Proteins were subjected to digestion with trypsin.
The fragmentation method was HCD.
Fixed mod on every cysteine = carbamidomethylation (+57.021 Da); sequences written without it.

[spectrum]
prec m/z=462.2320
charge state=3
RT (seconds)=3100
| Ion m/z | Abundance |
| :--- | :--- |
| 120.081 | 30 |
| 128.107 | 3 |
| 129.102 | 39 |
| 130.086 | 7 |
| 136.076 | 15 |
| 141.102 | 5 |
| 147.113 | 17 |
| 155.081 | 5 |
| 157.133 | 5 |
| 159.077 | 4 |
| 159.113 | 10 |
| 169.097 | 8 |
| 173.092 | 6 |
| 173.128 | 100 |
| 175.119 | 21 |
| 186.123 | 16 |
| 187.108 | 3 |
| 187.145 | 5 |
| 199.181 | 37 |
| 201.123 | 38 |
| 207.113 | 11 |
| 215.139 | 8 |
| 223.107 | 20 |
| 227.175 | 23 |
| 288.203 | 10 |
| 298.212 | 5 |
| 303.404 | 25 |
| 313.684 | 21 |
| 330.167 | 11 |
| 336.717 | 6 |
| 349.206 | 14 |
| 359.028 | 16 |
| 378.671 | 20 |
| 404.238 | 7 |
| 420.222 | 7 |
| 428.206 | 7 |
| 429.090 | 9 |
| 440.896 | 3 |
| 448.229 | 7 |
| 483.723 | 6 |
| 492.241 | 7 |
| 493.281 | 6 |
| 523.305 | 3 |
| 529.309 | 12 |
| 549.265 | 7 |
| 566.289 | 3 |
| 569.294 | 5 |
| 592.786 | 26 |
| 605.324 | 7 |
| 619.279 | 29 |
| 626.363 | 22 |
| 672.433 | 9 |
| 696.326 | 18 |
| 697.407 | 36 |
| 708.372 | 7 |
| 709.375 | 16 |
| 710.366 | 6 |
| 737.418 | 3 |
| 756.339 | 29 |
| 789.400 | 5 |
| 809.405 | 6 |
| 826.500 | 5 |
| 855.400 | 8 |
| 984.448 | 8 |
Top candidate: TVSLEVHGSNADR [high, 99%]
Mods: none
Monoisotopic mass: 1383.6743 Da
Intensity explained: 35%
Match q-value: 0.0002
Residues the ladder does not order: T1-V2, G8-D12
Peak annotations: a2 at 173.128, y1 at 175.119, b2 at 201.123, SLE internal at 330.167, y7²⁺ at 378.671, y8²⁺ at 428.206, y9-H2O²⁺ at 483.723, y10²⁺ at 549.265, y11²⁺ at 592.786, y6 at 619.279, y7 at 756.339, y8 at 855.400, y9 at 984.448